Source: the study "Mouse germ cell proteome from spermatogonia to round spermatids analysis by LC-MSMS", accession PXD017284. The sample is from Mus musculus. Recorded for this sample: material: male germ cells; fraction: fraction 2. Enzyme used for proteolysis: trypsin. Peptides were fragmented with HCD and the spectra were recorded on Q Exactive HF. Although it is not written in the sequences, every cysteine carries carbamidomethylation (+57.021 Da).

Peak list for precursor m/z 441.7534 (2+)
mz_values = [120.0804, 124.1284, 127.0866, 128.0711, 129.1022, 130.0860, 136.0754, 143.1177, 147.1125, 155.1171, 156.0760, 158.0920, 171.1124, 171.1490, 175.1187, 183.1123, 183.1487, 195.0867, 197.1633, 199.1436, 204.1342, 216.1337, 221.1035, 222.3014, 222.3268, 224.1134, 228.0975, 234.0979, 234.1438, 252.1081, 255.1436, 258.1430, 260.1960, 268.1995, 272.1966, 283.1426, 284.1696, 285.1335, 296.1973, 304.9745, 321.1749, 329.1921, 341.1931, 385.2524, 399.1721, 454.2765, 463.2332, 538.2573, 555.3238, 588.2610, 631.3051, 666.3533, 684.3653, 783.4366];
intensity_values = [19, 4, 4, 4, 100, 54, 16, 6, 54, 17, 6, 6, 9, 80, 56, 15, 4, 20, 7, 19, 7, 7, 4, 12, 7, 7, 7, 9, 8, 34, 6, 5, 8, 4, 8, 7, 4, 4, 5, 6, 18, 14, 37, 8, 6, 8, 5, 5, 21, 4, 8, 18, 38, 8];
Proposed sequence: VVETLHGK
P(correct): 99%
Close rivals: n/a
PTMs: none | Chemical formula: C39H67N11O12 | Calculated mass: 881.4971 Da | Cleavages seen: 7 of 7 | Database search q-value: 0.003 | Species: Mus musculus | Neutral mass: 881.492 Da | Peptide ends: one end was not made by the enzyme
Explained peaks: 129.1022 (y1-H2O) | 171.1490 (a2) | 130.0860 (y1-NH3) | 147.1125 (y1) | 684.3653 (y6) | 341.1931 (y3) | 555.3238 (y5) | 195.0867 (int HG) | 199.1436 (b2) | 666.3533 (y6-H2O) | 783.4366 (y7) | 454.2765 (y4) | 204.1342 (y2)